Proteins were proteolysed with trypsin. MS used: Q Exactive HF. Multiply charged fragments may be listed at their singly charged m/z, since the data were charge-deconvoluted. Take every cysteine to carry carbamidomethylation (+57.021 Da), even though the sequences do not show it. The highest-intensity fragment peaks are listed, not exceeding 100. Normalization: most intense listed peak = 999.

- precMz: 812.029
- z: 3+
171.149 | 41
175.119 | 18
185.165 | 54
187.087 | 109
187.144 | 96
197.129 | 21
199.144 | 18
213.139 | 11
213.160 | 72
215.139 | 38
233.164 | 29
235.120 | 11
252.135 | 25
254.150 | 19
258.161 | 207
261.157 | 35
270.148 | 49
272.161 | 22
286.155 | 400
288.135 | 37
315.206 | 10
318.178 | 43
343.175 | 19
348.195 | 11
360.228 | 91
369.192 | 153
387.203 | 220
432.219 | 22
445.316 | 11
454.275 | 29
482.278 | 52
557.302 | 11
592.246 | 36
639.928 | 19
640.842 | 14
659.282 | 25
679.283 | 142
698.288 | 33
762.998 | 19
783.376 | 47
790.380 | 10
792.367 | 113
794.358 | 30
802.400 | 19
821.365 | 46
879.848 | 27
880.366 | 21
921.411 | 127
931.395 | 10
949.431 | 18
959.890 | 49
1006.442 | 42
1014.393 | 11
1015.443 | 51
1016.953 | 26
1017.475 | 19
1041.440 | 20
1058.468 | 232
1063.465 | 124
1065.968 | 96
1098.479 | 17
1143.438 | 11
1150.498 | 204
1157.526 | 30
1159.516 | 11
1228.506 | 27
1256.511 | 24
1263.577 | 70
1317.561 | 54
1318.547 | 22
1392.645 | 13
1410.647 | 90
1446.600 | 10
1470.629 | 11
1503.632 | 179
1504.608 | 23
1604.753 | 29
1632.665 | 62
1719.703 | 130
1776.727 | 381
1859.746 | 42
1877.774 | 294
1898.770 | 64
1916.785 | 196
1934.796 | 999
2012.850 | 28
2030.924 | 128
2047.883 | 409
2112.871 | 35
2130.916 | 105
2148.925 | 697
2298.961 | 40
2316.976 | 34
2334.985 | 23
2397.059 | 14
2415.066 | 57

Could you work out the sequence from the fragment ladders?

The precursor ion at m/z 812.029 carries charge 3+, so its neutral mass is 2433.065 Da.

y ions: C-terminus first, starting mass water plus a proton (19.018):
y2 261.157: +242.139 = a gap (could be E + L/I, or K + N, in either order)
y3 318.178: +57.021 = G
y4 432.219: +114.041 = N
y5 592.246: +160.027 = C(+57.02)
y6 679.283: +87.037 = S
y7 792.367: +113.084 = L/I
y8 921.411: +129.044 = E
y9 1058.468: +137.057 = H
y10 1157.526: +99.058 = V
y11 1317.561: +160.035 = C(+57.02)
y12 1446.600: +129.039 = E
y13 1503.632: +57.032 = G
y14 1632.665: +129.033 = E
y15 1719.703: +87.038 = S
y16 1776.727: +57.024 = G
y17 1877.774: +101.047 = T
y18 1934.796: +57.022 = G
y19 2047.883: +113.087 = L/I
y20 2148.925: +101.042 = T
y21 2334.985: +186.060 = W
MH+ minus the last y ion: 99.09 = V

Here is the b series, read from the N-terminus and starting from a proton (1.007):
b2 286.155: +285.148 = a gap (could be E + R, or V + W, in either order)
b3 387.203: +101.048 = T
b5 557.302: +170.099 = a gap (could be A + V, or G + L/I, in either order)
b? 802.400: +245.098 = a gap (could be M + N, in either order)

Together the steps give VWTLGTGSEGECVHELSCNG<gap 242.139>, with each open stretch written as its mass. L = Leu or Ile.

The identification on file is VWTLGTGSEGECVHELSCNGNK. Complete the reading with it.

The gap of 242.139 is NK, calculated 242.138.
Peptide mass: 2433.069 Da (calculated).

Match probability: 0.99
Assigned peaks: 187.144 TL-CO internal | 197.129 TL-H2O internal | 215.139 TL internal | 254.150 TLG-H2O internal | 258.161 a2 | 261.157 y2 | 272.161 TLG internal | 286.155 b2 | 288.135 WT internal | 318.178 y3 | 369.192 b3-H2O | 387.203 b3 | 432.219 y4 | 482.278 b4-H2O | 557.302 b5 | 592.246 y5 | 659.282 y11^2+ | 679.283 y6 | 792.367 y7 | 802.400 b8 | 879.848 y16-H2O^2+ | 880.366 y16-NH3^2+ | 921.411 y8 | 1015.443 y19-H2O^2+ | 1041.440 y9-NH3 | 1058.468 y9 | 1065.968 y20-H2O^2+ | 1157.526 y10 | 1317.561 y11 | 1446.600 y12 | 1503.632 y13 | 1632.665 y14 | 1719.703 y15 | 1776.727 y16 | 1859.746 y17-H2O | 1877.774 y17 | 1916.785 y18-H2O | 1934.796 y18 | 2047.883 y19 | 2130.916 y20-H2O | 2148.925 y20 | 2316.976 y21-H2O | 2334.985 y21